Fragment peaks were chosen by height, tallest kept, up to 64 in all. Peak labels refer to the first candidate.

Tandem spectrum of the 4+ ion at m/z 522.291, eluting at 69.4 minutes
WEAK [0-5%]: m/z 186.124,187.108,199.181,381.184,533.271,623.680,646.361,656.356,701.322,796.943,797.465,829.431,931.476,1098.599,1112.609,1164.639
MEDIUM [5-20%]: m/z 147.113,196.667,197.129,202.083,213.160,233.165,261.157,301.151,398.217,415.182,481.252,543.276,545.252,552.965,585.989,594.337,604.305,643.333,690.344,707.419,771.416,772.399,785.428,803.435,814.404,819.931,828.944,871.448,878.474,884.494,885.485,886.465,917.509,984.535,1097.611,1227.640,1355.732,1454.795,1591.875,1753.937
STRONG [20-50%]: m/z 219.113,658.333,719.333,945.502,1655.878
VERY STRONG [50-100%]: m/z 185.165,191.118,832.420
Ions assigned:
ion	m/z
y1 +K	147.113
y2 +N	261.157
y3 +H	398.217
y4 +M(+15.99)	545.252
y5 +L	658.333
y6 +L	771.416
y7 +L	884.494
y9 +VE	1112.609
y10 +D	1227.640
y11 +K	1355.732
y12 +V	1454.795
y14 +SN	1655.878
b2 +AF	219.113
y3-NH3	381.184
y4-CH4SO	481.252
y5-CH4SO	594.337
y6-CH4SO	707.419
y14-CH4SO	1591.875
y14-NH3^2	819.931
a2	191.118
internal-VSN	301.151
Sequence: AFLVSNVKDVELLLM(+15.99)HNK
Reliability: 99%
Modified residues: oxidation on M15
Calculated monoisotopic mass: 2085.1292 Da
Matched intensity: 46%
Bonds covered: 13 of 17
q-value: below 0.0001
Protein: 60S ribosomal protein L32 (SMACR_01898, A0A8S9A0Z9)
Protein positions: 74-91
Organism: Sordaria macrospora
Neutral mass: 2085.135 Da
Order not shown by the fragments: A1-F2, L3-V4, S5-N6, V10-E11

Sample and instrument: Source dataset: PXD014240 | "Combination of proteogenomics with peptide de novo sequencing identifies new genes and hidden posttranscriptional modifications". Sample from Sordaria macrospora. Experimental condition: strain: R19027 (wild type); genotype: wild type; genome: PRJNA391581; material: mycelium; time: 7 days; medium: BMM liquid medium; method: trypsin digestion, pH 8. Protein cleavage by trypsin.